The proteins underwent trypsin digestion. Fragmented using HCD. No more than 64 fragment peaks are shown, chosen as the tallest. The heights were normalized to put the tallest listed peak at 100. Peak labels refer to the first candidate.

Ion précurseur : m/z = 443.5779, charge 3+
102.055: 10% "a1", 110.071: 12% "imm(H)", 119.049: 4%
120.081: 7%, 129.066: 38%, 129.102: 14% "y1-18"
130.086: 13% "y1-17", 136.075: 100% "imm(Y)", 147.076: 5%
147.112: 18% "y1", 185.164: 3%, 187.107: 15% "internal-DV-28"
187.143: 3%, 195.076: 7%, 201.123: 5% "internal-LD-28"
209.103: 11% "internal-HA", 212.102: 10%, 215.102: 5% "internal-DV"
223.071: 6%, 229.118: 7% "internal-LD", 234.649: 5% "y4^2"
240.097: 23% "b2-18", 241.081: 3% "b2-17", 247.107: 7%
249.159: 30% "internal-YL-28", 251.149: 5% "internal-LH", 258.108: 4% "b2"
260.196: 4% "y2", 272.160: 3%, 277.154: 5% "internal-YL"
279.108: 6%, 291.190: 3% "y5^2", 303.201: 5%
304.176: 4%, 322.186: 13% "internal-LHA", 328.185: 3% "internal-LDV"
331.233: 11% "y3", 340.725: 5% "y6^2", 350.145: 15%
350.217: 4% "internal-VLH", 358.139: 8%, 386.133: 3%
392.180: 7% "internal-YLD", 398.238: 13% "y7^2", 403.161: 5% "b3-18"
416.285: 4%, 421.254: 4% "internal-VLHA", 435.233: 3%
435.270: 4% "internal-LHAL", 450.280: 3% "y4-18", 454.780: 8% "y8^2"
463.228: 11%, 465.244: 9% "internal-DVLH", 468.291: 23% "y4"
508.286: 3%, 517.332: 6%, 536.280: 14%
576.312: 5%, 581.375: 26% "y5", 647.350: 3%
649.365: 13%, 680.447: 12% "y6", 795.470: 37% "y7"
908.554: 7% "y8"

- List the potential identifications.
  EQYLDVLHALK, firm

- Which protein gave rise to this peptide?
  TBC1 domain family member 7 (TBC1D7, Q9P0N9), residues 83 to 93.

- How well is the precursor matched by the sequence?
  Calculated m/z 443.5785 implies an error of -1.3 ppm.